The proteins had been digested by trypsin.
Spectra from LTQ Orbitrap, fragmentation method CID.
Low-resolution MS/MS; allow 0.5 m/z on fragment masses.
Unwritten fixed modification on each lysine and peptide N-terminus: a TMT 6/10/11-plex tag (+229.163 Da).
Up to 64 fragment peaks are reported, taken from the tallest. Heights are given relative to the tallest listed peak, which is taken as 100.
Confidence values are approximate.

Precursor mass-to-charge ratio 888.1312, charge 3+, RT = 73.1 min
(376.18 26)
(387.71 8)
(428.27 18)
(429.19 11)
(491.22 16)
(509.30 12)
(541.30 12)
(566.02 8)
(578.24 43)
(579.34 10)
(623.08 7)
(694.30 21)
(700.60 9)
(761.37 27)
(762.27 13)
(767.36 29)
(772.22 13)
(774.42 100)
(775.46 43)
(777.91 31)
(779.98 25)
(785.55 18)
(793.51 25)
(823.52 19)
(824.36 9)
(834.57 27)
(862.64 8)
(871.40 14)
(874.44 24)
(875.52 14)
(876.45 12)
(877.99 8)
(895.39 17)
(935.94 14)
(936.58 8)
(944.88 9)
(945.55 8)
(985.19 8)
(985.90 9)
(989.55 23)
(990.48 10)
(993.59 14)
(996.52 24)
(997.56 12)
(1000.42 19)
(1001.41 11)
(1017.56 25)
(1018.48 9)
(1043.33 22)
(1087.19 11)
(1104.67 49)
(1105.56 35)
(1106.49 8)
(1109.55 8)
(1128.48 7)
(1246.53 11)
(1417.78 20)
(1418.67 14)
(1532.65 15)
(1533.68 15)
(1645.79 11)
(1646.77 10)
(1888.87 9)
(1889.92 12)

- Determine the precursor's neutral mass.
  2661.372 Da = 3 × (m/z − 1.00728).

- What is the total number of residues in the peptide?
  20 residues long.

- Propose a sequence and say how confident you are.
  VVLGYLDDPSEDIQDPVSDK
Confidence: almost certain

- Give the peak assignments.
  y1 at 376.18, y2 at 491.22, y3 at 578.24, y5 at 774.42, y5^2 at 387.71, y7 at 1017.56, y7^2 at 509.30, y8^2 at 566.02, y9^2 at 623.08, y12^2 at 779.98, y14^2 at 895.39, b2 at 428.27, b3 at 541.30, b5 at 761.37, b6 at 874.44, b7 at 989.55, b8 at 1104.67, b11 at 1417.78, b12 at 1532.65, b12^2 at 767.36, b13 at 1645.79, b13^2 at 823.52, b15 at 1888.87, b15^2 at 944.88, b16^2 at 993.59, b17^2 at 1043.33, y6-H2O at 871.40, y7-NH3 at 1000.42, b11-H2O^2 at 700.60, b15-H2O^2 at 935.94, y3 M+1 at 579.34, b5 M+1 at 762.27, y5 M+1 at 775.46, b6 M+1 at 875.52, b7 M+1 at 990.48, y7-NH3 M+1 at 1001.41, y7 M+1 at 1018.48, b8 M+1 at 1105.56, b11 M+1 at 1418.67, b12 M+1 at 1533.68, b13 M+1 at 1646.77, b15 M+1 at 1889.92

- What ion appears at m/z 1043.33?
  m/z 1043.33 represents b17^2, namely the first 17 residues (VVLGYLDDPSEDIQDPV), charge 2+.

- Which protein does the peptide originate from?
  Phospholipase D1 (PLD1, Q13393), residues 962 to 981.

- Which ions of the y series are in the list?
  y1, y2, y3, y5, y7, y8, y9, y12 and y14.